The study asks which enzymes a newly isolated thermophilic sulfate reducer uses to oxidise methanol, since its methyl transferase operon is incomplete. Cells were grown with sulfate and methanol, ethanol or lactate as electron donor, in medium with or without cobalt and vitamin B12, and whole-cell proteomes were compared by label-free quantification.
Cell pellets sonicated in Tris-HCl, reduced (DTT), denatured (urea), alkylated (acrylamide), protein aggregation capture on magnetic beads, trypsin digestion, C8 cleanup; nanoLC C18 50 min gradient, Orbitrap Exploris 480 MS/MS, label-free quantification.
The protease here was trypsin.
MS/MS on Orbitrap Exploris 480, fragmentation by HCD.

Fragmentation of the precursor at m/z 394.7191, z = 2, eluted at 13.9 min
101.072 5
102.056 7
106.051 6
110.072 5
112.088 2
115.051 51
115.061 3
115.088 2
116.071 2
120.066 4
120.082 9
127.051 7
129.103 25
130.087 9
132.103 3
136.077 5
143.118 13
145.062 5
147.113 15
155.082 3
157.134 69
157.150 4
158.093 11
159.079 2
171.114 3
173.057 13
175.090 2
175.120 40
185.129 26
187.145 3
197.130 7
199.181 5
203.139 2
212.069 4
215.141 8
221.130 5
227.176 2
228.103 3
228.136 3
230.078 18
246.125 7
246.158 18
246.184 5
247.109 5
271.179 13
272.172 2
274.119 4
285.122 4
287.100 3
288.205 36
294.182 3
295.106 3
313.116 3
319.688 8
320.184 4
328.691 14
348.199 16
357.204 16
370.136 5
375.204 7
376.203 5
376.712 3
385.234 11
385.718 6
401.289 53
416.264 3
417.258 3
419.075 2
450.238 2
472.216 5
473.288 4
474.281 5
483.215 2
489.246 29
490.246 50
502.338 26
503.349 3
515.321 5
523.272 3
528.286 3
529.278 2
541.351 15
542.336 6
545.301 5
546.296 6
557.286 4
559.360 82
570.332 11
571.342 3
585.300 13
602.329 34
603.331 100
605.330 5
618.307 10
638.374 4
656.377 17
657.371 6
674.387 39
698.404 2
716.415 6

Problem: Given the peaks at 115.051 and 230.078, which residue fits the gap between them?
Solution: The separation is 115.027, consistent with aspartate (D) at residue mass 115.027.

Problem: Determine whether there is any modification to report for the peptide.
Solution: The answer is no.

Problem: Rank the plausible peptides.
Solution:
* GGDGTLLR: 99%

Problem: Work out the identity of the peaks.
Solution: y5 559.36, y3 401.29, b2 115.05, y1 175.12, y6 674.39, y2 288.21, y4 502.34, b3 230.08, y6-H2O 656.38, y7-H2O++ 357.20, y5-H2O 541.35, y6-H2O++ 328.69, y2-NH3 271.18, y1-NH3 158.09, y5-NH3 542.34, b5-H2O 370.14, b3-H2O 212.07, b4 287.10, Imm-R-NH3 112.09